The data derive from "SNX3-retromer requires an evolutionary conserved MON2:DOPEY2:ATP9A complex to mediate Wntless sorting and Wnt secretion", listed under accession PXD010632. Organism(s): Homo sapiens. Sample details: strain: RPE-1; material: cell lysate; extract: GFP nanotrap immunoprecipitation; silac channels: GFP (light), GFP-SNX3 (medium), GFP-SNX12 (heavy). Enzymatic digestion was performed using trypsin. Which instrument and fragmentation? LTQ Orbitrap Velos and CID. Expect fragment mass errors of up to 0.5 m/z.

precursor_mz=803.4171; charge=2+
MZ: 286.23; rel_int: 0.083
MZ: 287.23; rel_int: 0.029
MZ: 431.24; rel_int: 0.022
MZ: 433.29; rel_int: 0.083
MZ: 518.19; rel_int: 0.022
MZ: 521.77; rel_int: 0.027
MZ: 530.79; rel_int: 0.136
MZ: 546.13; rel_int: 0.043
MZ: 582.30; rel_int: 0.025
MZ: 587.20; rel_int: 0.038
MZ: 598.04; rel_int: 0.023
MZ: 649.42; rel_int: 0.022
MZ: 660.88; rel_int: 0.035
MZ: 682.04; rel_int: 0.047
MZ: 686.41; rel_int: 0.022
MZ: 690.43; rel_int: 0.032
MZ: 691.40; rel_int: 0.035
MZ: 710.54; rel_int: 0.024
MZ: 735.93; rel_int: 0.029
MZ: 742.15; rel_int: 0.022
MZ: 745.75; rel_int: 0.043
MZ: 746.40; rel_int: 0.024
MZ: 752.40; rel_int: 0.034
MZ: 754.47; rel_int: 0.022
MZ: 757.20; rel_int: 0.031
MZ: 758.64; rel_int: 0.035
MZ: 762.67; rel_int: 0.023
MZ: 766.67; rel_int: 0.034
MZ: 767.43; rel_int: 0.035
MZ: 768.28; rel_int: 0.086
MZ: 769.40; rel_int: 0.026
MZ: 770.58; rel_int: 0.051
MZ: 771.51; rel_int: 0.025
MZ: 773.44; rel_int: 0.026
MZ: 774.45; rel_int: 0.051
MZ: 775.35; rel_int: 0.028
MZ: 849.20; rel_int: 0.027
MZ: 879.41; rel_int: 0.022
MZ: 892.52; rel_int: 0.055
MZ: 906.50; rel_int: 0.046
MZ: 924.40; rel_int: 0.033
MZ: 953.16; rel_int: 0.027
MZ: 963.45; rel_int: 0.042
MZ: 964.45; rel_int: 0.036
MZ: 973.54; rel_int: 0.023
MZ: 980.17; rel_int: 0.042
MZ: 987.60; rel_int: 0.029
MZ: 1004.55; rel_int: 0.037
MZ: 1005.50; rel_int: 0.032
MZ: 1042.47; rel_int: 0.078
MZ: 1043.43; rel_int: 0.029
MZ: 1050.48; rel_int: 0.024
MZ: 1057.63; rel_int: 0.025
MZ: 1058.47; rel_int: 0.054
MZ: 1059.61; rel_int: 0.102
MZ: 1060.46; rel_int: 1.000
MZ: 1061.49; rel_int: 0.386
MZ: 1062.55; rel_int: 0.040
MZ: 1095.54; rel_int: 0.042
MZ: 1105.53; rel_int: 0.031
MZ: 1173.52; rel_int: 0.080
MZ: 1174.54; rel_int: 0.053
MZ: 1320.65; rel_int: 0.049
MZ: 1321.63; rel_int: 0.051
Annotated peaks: 649.42 is y5; 892.52 is y7 +GW; 963.45 is y8 +A; 1060.46 is y9 +P; 530.79 is y9++; 1173.52 is y10 +I; 1320.65 is y11 +F; 286.23 is b3 +DAV; 433.29 is b4 +F; 546.13 is b5 +I; 1042.47 is y9-H2O; 518.19 is a5; 1061.49 is y9 iso1; 1174.54 is y10 iso1; 1321.63 is y11 iso1
Peptide candidates:
1. DAVFIPAGWDNEK(+8.01)K(+8.01) - 99%
Modified residues: a heavy SILAC label on K13 and a heavy SILAC label on K14 | Elemental formula: C61[13C]12H108N14[15N]4O22 | Mass error: +1.7 ppm | Cleavages seen: 6 of 13 | Organism: Homo sapiens | Observed mass: 1604.820 Da | Stretches of unproven order: D1-V3, G8-W9, D10-K14